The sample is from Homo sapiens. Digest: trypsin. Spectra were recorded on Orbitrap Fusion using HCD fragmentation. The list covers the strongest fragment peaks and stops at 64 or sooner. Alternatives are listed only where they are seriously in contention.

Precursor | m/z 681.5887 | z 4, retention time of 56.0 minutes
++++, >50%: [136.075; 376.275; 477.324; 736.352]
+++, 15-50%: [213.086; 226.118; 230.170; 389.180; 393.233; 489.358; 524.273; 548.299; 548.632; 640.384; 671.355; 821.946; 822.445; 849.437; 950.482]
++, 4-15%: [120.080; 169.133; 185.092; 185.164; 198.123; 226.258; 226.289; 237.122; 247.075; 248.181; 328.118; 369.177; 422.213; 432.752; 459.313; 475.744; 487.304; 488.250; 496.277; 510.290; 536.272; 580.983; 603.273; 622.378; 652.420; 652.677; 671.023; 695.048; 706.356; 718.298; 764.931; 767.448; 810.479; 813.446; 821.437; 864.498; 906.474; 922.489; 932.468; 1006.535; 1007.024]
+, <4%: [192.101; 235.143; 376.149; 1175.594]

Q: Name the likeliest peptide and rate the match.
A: (+229.16)-YMPDLTPQYVDDMDGLYTK(+229.16), 99%

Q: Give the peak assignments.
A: 136.075 Y immonium, 185.092 internal PD-CO, 198.123 internal PQ-CO, 213.086 internal PD, 226.118 internal PQ, 230.170 whole tag, 247.075 internal DM, 376.275 y1, 389.180 internal PQY, 393.233 b1, 459.313 y2-H2O, 477.324 y2, 488.250 internal PQYV, 496.277 a2, 524.273 b2, 603.273 internal PQYVD, 622.378 y3-H2O, 640.384 y3, 718.298 internal PQYVDD, 736.352 b4, 821.437 a5, 849.437 b5, 922.489 a6, 932.468 b6-H2O, 950.482 b6, 1175.594 b8

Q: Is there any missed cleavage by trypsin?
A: None present.

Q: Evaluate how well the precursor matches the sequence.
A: Calculation gives m/z 681.5892, hence an error of -0.7 ppm.

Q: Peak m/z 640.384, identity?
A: The peak at m/z 640.384 is the ion y3, which here means the last 3 residues (YTK), charge 1+.